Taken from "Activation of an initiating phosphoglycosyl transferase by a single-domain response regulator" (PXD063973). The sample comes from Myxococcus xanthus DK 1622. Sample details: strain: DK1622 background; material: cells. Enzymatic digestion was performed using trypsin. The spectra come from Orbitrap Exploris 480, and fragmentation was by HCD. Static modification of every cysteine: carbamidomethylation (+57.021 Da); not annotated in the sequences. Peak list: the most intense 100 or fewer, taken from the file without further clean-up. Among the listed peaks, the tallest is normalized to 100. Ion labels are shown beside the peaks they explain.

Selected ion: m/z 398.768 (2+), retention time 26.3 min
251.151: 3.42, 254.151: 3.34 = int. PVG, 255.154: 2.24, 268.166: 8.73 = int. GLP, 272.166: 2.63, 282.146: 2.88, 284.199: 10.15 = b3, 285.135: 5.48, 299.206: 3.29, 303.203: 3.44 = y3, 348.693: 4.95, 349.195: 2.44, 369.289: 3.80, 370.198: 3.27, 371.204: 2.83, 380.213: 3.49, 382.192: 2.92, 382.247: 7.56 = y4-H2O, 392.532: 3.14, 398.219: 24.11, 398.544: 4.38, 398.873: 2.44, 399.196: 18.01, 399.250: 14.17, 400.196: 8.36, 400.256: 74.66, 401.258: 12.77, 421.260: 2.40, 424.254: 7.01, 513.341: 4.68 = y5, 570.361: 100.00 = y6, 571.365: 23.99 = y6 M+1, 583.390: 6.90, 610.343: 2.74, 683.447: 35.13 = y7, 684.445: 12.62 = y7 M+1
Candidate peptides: {"LLGLPVGK": "98%"}
Calculated mass: 795.5218 Da
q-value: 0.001
Organism: Myxococcus xanthus
Residues whose order the peaks leave open: L4-P5, V6-K8